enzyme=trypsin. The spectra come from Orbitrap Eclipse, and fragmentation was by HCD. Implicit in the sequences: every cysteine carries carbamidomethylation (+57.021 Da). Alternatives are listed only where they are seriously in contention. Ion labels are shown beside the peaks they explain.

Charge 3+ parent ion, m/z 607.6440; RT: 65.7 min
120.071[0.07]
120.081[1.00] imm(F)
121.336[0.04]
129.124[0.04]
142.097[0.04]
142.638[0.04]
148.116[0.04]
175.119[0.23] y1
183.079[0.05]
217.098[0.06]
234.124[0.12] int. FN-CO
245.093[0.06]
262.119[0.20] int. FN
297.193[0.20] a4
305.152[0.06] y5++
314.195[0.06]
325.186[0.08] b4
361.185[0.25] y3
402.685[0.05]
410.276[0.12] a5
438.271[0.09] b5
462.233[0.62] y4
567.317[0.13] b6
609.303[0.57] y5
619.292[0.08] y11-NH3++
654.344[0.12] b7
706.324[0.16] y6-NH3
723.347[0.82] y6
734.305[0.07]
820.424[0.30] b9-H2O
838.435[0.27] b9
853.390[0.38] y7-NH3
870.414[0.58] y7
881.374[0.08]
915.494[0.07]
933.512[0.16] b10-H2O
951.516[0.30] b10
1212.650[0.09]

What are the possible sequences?
GPGLLESPSIFNFTADR (0.99)

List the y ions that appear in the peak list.
y1, y3, y4, y5, y6 and y7.

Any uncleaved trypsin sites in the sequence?
No site was missed.

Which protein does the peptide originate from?
La-related protein 4B (LARP4B, Q92615), residues 428 to 444.

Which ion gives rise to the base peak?
The peak at m/z 120.081 is assigned to imm(F), which represents the immonium ion of phenylalanine.